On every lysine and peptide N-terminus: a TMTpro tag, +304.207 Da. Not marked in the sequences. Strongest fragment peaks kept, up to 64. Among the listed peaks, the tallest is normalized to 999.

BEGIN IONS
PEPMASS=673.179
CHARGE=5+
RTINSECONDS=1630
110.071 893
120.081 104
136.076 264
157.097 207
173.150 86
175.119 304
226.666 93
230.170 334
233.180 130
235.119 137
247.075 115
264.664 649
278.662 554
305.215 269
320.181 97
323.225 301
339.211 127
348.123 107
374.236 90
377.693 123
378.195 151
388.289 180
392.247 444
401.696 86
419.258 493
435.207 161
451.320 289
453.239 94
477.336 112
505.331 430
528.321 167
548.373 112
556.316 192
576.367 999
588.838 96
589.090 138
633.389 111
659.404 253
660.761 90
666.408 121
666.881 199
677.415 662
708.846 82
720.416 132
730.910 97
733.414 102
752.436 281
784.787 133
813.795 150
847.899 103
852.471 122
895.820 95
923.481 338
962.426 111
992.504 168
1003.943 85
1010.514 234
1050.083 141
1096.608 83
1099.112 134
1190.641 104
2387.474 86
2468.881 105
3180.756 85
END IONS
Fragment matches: 451.320 y1 | 666.408 y3 | 666.881 y9++ | 730.910 y10++ | 752.436 y14+++ | 784.787 y15+++ | 813.795 y16+++ | 895.820 y18+++ | 392.247 b1 | 505.331 b2 | 576.367 b3 | 677.415 b4 | 923.481 b6 | 1010.514 b7 | 374.236 y4-H2O++ | 659.404 b4-H2O | 992.504 b7-H2O | 477.336 a2 | 548.373 a3 | 235.119 internal-PH | 247.075 internal-MD | 348.123 internal-TMD | 110.071 H immonium | 305.215 cleaved tag
Peptide: SLATMDSPPHQKQPQRGEVSQK, 0.99
Modified residues: only the fixed ones | Backbone bonds with an ion: 11 of 21 | Source protein: Mediator of DNA damage checkpoint protein 1 (MDC1, Q14676) | Precursor neutral mass: 3360.859 Da

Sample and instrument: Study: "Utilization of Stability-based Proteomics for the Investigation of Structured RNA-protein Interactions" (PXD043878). Species sampled: Homo sapiens. Recorded for this sample: strain: LNCaP; material: nuclear lysate. The enzyme used for digestion was trypsin. Acquired on Orbitrap Exploris 480 with HCD.